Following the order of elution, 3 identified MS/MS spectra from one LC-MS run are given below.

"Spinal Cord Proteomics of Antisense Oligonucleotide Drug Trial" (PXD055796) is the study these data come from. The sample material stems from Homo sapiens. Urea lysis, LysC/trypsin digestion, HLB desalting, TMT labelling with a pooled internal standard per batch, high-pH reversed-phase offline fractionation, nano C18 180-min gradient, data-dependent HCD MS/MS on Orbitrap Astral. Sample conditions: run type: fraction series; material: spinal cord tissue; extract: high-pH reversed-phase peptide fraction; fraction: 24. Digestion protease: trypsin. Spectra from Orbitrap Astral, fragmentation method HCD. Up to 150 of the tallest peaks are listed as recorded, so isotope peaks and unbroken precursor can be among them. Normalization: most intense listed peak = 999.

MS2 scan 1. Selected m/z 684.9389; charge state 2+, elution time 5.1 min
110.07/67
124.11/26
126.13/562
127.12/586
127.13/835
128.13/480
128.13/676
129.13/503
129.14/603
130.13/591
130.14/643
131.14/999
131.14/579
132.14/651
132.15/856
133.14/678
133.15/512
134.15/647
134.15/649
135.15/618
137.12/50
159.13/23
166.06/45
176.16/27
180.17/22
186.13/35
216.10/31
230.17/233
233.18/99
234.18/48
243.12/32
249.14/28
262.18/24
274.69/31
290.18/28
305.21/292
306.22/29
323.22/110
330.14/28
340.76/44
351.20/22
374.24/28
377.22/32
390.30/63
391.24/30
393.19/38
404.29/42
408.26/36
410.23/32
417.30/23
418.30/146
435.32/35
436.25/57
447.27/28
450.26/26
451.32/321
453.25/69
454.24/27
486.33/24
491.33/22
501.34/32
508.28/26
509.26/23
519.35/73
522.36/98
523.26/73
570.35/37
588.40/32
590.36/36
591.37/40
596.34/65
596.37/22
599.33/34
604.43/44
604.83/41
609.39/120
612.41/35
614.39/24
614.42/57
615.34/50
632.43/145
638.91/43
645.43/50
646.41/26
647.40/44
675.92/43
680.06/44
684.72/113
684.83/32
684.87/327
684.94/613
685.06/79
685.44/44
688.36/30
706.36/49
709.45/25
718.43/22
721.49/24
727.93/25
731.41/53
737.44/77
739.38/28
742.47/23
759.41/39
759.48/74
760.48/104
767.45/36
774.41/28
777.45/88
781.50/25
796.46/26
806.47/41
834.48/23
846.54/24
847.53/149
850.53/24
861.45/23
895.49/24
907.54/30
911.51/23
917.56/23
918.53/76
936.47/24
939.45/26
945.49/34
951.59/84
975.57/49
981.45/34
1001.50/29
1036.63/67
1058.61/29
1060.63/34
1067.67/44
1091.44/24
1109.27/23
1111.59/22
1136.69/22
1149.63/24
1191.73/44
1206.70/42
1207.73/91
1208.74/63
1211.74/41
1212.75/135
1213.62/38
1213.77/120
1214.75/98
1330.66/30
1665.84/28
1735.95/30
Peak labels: y1 +K[+304.2071] (451.32); y2 +A (522.36); y3 +S (609.39); y4 +Q (737.44); y5 +L (850.53); y6 +T (951.59); b1 +[+304.2071]-L (418.30); b2 +T (519.35); b3 +L (632.43); b4 +Q (760.48); b5 +S (847.53); y3-H2O (591.37); b2-H2O (501.34); b3-H2O (614.42); b4-H2O (742.47); a1 (390.30); a3 (604.43); p 2+ (684.94); tag ion (305.21); tag reporter (126.13); tag reporter (127.12); tag reporter (127.13); tag reporter (128.13); tag reporter (128.13); tag reporter (129.13); tag reporter (129.14); tag reporter (130.13); tag reporter (130.14); tag reporter (131.14); tag reporter (131.14); tag reporter (132.14); tag reporter (132.15); tag reporter (133.14); tag reporter (133.15); tag reporter (134.15); tag reporter (134.15); tag reporter (135.15); tag ion isotope (306.22); p 2+ isotope (685.44)
First choice: [+304.2071]-LTLQSAK[+304.2071] - 99%
Molecular formula: C49[13C]14H111N11[15N]4O17

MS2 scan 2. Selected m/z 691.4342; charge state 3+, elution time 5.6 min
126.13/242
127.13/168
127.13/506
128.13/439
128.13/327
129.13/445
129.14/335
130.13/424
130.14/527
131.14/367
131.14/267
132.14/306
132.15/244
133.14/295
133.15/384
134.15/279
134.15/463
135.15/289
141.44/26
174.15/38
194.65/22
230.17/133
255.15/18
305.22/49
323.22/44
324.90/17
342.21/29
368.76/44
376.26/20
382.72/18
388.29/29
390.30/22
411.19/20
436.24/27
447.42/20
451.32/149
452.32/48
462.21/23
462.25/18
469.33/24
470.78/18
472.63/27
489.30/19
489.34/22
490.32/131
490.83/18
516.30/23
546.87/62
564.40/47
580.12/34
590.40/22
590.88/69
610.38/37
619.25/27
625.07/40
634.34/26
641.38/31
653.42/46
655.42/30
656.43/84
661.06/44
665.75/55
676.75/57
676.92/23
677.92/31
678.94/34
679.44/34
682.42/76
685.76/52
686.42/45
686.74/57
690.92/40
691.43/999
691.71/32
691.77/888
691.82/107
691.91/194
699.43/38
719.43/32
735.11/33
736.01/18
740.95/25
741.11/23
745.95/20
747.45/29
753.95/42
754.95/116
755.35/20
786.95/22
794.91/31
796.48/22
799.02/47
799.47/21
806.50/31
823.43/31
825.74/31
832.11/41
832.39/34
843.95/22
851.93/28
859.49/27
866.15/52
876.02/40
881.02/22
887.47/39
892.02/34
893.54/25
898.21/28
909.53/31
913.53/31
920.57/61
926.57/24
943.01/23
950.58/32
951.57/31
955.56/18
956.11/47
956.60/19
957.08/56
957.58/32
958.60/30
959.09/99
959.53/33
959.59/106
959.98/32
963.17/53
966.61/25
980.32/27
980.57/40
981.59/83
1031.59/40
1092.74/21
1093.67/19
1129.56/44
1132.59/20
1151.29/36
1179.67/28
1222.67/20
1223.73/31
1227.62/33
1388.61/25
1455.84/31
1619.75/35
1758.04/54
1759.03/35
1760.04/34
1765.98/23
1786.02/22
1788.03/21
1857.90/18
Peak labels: y1 +K[+304.2071] (451.32); y2 +I (564.40); y4 +NQ (806.50); y5 +S (893.54); y6 +S (980.57); y7 +L (1093.67); b3 2+ +[+304.2071]-K[+304.2071]LE (490.32); b4 +L (1092.74); b4 2+ (546.87); b8 2+ (754.95); b7-NH3 2+ (682.42); b8-H2O 2+ (745.95); p-NH3 3+ (685.76); p 3+ (691.43); tag reporter (126.13); tag reporter (127.13); tag reporter (127.13); tag reporter (128.13); tag reporter (128.13); tag reporter (129.13); tag reporter (129.14); tag reporter (130.13); tag reporter (130.14); tag reporter (131.14); tag reporter (131.14); tag reporter (132.14); tag reporter (132.15); tag reporter (133.14); tag reporter (133.15); tag reporter (134.15); tag reporter (134.15); tag reporter (135.15); y1 isotope (452.32); b3 2+ isotope (490.83); p 3+ isotope (691.77)
First choice: [+304.2071]-K[+304.2071]LELSSNQIK[+304.2071] - 98%
Molecular formula: C74[13C]21H165N17[15N]6O26

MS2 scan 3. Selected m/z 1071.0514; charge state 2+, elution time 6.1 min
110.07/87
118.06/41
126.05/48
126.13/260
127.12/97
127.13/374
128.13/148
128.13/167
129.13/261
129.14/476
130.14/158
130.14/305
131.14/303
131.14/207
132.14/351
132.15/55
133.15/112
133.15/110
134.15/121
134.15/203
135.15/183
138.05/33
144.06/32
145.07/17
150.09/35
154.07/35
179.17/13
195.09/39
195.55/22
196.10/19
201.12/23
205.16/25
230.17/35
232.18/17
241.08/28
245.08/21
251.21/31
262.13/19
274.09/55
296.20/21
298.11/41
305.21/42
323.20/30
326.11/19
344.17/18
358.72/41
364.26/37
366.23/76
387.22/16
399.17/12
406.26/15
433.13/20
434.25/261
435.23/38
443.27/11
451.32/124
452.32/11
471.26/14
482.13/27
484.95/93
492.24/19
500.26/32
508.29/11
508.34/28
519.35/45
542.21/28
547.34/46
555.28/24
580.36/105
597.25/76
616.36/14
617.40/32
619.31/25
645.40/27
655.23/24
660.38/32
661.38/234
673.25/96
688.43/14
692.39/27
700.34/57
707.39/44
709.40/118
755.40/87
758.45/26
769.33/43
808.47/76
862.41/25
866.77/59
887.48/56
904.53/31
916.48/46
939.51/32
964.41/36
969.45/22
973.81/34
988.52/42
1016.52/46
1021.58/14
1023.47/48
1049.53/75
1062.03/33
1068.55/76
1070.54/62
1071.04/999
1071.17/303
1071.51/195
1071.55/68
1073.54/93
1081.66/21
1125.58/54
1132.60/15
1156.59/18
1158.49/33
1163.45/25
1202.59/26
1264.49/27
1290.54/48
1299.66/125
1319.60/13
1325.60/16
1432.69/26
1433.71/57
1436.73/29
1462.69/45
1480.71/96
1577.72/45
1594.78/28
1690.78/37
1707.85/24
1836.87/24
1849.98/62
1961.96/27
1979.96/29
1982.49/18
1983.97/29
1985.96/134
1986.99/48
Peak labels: y1 +K[+304.2071] (451.32); y2 +E (580.36); y3 +E (709.40); y4 +V (808.47); y5 +M (939.51); y6 +E (1068.55); y7 +G (1125.58); y10 +PEE (1480.71); y11 +N (1594.78); y12 +L (1707.85); b1 +[+304.2071]-E (434.25); b2 +L (547.34); b3 +N (661.38); b5 +PE (887.48); b6 +E (1016.52); b7 +G (1073.54); b8 +E (1202.59); b10 +MV (1432.69); b12 +EE (1690.78); y8-NH3 2+ (619.31); y10-H2O (1462.69); y11-NH3 (1577.72); a1 (406.26); a2 (519.35); a6 (988.52); p-H2O 2+ (1062.03); p 2+ (1071.04); PEEGE internal (542.21); PEEGEM internal (673.25); tag ion (305.21); tag reporter (126.13); tag reporter (127.12); tag reporter (127.13); tag reporter (128.13); tag reporter (128.13); tag reporter (129.13); tag reporter (129.14); tag reporter (130.14); tag reporter (130.14); tag reporter (131.14); tag reporter (131.14); tag reporter (132.14); tag reporter (132.15); tag reporter (133.15); tag reporter (133.15); tag reporter (134.15); tag reporter (134.15); tag reporter (135.15); y1 isotope (452.32); p 2+ isotope (1071.55)
First choice: [+304.2071]-ELNPEEGEMVEEK[+304.2071] - 99%
Molecular formula: C79[13C]14H151N17[15N]4O33S